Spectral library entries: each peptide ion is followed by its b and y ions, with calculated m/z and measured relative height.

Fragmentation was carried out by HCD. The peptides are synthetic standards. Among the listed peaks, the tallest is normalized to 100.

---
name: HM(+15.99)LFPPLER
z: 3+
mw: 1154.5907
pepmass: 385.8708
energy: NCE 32
peakList:
- [143.054, 1, "b2(2+)"]
- [175.119, 33, "y1"]
- [257.653, 6, "y4(2+)"]
- [285.102, 39, "b2"]
- [304.162, 8, "y2"]
- [306.179, 11, "y5(2+)"]
- [370.183, 2, "b6(2+)"]
- [398.186, 40, "b3"]
- [417.246, 16, "y3"]
- [514.298, 100, "y4"]
- [545.254, 33, "b4"]
- [611.351, 28, "y5"]

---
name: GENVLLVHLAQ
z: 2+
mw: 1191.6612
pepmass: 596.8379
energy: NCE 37
peakList:
- [147.076, 43, "y1"]
- [187.071, 86, "b2"]
- [218.114, 13, "y2"]
- [301.114, 100, "b3"]
- [331.198, 7, "y3"]
- [400.183, 20, "b4"]
- [468.257, 86, "y4"]
- [513.267, 7, "b5"]
- [567.325, 21, "y5"]
- [568.327, 5, "y10(2+)"]
- [626.351, 3, "b6"]
- [680.409, 19, "y6"]
- [725.419, 2, "b7"]
- [793.493, 24, "y7"]
- [862.478, 4, "b8"]
- [892.561, 2, "y8"]
- [975.562, 2, "b9"]
- [1006.604, 1, "y9"]
- [1046.599, 1, "b10"]

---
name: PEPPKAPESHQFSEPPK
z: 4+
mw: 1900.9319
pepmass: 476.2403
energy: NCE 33
peakList:
- [147.113, 46, "y1"]
- [171.113, 7, "y3(2+)"]
- [227.103, 58, "b2"]
- [244.166, 34, "y2"]
- [310.674, 17, "b6(2+)"]
- [324.155, 13, "b3"]
- [341.218, 100, "y3"]
- [400.200, 6, "b11(3+)"]
- [421.208, 13, "b4"]
- [428.207, 35, "y11(3+)"]
- [467.237, 11, "b9(2+)"]
- [470.261, 24, "y4"]
- [485.243, 8, "y8(2+)"]
- [521.248, 8, "b14(3+)"]
- [526.935, 11, "y14(3+)"]
- [528.759, 19, "y9(2+)"]
- [535.767, 8, "b10(2+)"]
- [557.293, 19, "y5"]
- [559.286, 44, "y15(3+)"]
- [641.807, 39, "y11(2+)"]
- [673.330, 8, "b12(2+)"]
- [677.325, 18, "y12(2+)"]
- [704.361, 28, "y6"]
- [716.846, 11, "b13(2+)"]
- [741.373, 13, "y13(2+)"]
- [789.899, 15, "y14(2+)"]
- [832.420, 13, "y7"]

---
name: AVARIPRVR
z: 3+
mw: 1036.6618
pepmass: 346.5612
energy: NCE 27
peakList:
- [171.113, 46, "b2"]
- [175.119, 59, "y1"]
- [199.629, 7, "b4(2+)"]
- [242.150, 2, "b3"]
- [264.174, 15, "y4(2+)"]
- [274.187, 15, "y2"]
- [320.716, 21, "y5(2+)"]
- [382.748, 76, "b7(2+)"]
- [398.251, 18, "b4"]
- [398.767, 6, "y6(2+)"]
- [432.282, 8, "b8(2+)"]
- [434.285, 100, "y7(2+)"]
- [483.820, 37, "y8(2+)"]
- [511.335, 37, "b5"]
- [527.341, 15, "y4"]
- [640.425, 4, "y5"]

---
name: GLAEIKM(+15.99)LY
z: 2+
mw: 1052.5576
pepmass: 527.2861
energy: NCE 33
peakList:
- [171.113, 100, "b2"]
- [182.081, 74, "y1"]
- [242.150, 38, "b3"]
- [295.165, 10, "y2"]
- [342.193, 2, "y5(2+)"]
- [371.193, 21, "b4"]
- [380.207, 5, "b7(2+)"]
- [442.201, 20, "y3"]
- [484.277, 16, "b5"]
- [570.296, 52, "y4"]
- [612.372, 10, "b6"]
- [683.380, 49, "y5"]
- [759.407, 40, "b7"]
- [812.422, 24, "y6"]
- [872.491, 18, "b8"]
- [883.459, 48, "y7"]

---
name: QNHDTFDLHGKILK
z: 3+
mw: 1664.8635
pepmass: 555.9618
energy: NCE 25
peakList:
- [147.113, 29, "y1"]
- [187.144, 6, "y3(2+)"]
- [243.109, 9, "b2"]
- [260.197, 8, "y2"]
- [348.232, 38, "y6(2+)"]
- [373.281, 3, "y3"]
- [404.774, 100, "y7(2+)"]
- [429.672, 2, "b7(2+)"]
- [462.287, 5, "y8(2+)"]
- [501.376, 2, "y4"]
- [535.821, 2, "y9(2+)"]
- [554.744, 7, "b9(2+)"]
- [558.397, 40, "y5"]
- [583.255, 3, "b10(2+)"]
- [586.345, 17, "y10(2+)"]
- [643.859, 17, "y11(2+)"]
- [647.302, 2, "b11(2+)"]
- [695.456, 17, "y6"]
- [703.844, 6, "b12(2+)"]
- [712.388, 38, "y12(2+)"]
- [760.386, 16, "b13(2+)"]
- [769.410, 9, "y13(2+)"]
- [808.540, 3, "y7"]
- [858.338, 20, "b7"]
- [923.567, 3, "y8"]
- [971.422, 6, "b8"]

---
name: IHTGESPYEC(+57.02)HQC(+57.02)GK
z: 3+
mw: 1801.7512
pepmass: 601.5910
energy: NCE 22
peakList:
- [251.150, 45, "b2"]
- [315.145, 2, "y5(2+)"]
- [352.198, 6, "b3"]
- [364.165, 2, "y3"]
- [395.160, 4, "y6(2+)"]
- [492.223, 2, "y4"]
- [538.262, 2, "b5"]
- [589.740, 8, "y9(2+)"]
- [625.294, 3, "b6"]
- [629.282, 2, "y5"]
- [633.255, 6, "y10(2+)"]
- [697.777, 2, "y11(2+)"]
- [726.288, 19, "y12(2+)"]
- [776.811, 100, "y13(2+)"]
- [789.313, 3, "y6"]
- [845.341, 2, "y14(2+)"]
- [918.356, 2, "y7"]
- [1178.472, 2, "y9"]

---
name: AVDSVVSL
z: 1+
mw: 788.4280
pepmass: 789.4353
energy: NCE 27
peakList:
- [171.113, 5, "b2"]
- [219.134, 4, "y2"]
- [286.140, 15, "b3"]
- [318.202, 7, "y3"]
- [373.172, 43, "b4"]
- [472.240, 100, "b5"]
- [571.309, 47, "b6"]
- [619.330, 3, "y6"]
- [658.341, 21, "b7"]

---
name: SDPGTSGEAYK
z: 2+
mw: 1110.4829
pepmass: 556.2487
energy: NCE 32
peakList:
- [147.113, 8, "y1"]
- [203.066, 8, "b2"]
- [310.176, 4, "y2"]
- [357.140, 1, "b4"]
- [381.213, 5, "y3"]
- [455.219, 100, "y9(2+)"]
- [512.733, 2, "y10(2+)"]
- [567.277, 5, "y5"]
- [654.309, 10, "y6"]
- [755.357, 11, "y7"]
- [812.378, 24, "y8"]
- [909.431, 17, "y9"]

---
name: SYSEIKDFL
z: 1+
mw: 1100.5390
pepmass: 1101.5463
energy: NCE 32
peakList:
- [251.103, 42, "b2"]
- [338.135, 14, "b3"]
- [467.177, 80, "b4"]
- [522.292, 100, "y4"]
- [635.376, 23, "y5"]
- [823.383, 74, "b7"]
- [970.452, 37, "b8"]

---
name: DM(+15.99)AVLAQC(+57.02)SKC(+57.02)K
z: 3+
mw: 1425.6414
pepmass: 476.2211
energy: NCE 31
peakList:
- [147.113, 20, "y1"]
- [263.070, 58, "b2"]
- [307.143, 25, "y2"]
- [334.107, 30, "b3"]
- [341.654, 5, "y5(2+)"]
- [405.683, 17, "y6(2+)"]
- [435.238, 13, "y3"]
- [441.202, 55, "y7(2+)"]
- [497.744, 100, "y8(2+)"]
- [522.270, 26, "y4"]
- [546.259, 3, "b5"]
- [547.278, 62, "y9(2+)"]
- [582.797, 74, "y10(2+)"]
- [617.296, 2, "b6"]
- [682.301, 45, "y5"]
- [810.360, 23, "y6"]
- [881.397, 53, "y7"]
- [994.481, 27, "y8"]